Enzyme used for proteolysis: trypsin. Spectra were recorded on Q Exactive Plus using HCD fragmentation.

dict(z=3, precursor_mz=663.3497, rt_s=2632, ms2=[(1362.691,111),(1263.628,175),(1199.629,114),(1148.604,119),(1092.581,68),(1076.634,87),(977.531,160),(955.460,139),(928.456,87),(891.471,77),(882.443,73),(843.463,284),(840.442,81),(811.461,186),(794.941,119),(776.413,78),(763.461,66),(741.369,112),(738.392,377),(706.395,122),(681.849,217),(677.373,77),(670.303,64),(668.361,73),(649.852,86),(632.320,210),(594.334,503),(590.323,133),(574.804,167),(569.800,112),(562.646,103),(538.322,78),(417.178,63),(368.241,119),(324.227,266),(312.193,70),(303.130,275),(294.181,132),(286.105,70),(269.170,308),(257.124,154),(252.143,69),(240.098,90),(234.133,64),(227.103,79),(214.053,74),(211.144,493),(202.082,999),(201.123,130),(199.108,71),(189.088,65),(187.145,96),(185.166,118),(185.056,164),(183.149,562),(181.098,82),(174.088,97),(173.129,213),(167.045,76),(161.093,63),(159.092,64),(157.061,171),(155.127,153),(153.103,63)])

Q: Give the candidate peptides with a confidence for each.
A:
  SNTPILVDGK[+8.0142]DVM[+15.9949]PEVNK[+8.0142] (prob. 99%)

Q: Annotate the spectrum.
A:
- 155.127: y1
- 269.170: y2
- 368.241: y3
- 594.334: y5
- 741.369: y6
- 955.460: y8
- 1263.628: y11
- 632.320: y11 2+
- 1362.691: y12
- 681.849: y12 2+
- 738.392: y13 2+
- 794.941: y14 2+
- 843.463: y15 2+
- 562.646: y15 3+
- 202.082: b2
- 303.130: b3
- 840.442: b8
- 1148.604: b11
- 574.804: b11 2+
- 252.143: y2-NH3
- 677.373: y6-CH4SO
- 891.471: y8-CH4SO
- 1199.629: y11-CH4SO
- 649.852: y12-CH4SO 2+
- 706.395: y13-CH4SO 2+
- 811.461: y15-CH4SO 2+
- 185.056: b2-NH3
- 286.105: b3-NH3
- 174.088: a2
- 181.098: internal TP-H2O
- 183.149: internal PI-CO
- 199.108: internal TP
- 211.144: internal PI
- 227.103: internal PE
- 294.181: internal TPI-H2O
- 312.193: internal TPI
- 324.227: internal PIL
- 538.322: internal PILVD